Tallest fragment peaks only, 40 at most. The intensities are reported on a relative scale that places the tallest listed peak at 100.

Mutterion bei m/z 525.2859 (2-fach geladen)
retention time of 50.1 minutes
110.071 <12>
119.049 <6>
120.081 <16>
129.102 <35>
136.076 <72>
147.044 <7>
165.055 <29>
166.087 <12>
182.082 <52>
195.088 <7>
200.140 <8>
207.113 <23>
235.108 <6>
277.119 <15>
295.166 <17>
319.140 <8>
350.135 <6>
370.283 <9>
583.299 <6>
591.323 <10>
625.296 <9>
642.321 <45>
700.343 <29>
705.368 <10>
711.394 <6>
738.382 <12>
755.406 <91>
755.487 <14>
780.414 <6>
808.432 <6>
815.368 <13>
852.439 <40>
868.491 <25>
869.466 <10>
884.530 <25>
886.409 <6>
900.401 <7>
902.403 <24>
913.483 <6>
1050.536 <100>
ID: AKQDAQILY
Confidence: very high
Chemical formula: C47H76N12O15
Mass error: +1.8 ppm
Share of listed intensity explained: 39%
Cleavages seen: 4 of 8
Protein match: Annexin A3 (ANXA3, P12429)
Taxon: Homo sapiens
Residues whose order the peaks leave open: A1-K2, Q3-Q6
Peak identities:
136.076  immonium Y
182.082  y1
200.140  b2
295.166  y2
625.296  b6-NH3
642.321  b6
738.382  b7-NH3
755.406  b7
868.491  b8
Probable co-eluting peptide: YADPVNAHY, charge 2, m/z 525.24; its peaks: b2 235.108, y2 319.140, b3 350.135, y6 700.343, y7 815.368, y8 886.409

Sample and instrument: The sample was sourced from Homo sapiens. No protease step here; the peptides were measured undigested. Instrument for these spectra: Orbitrap Ascend.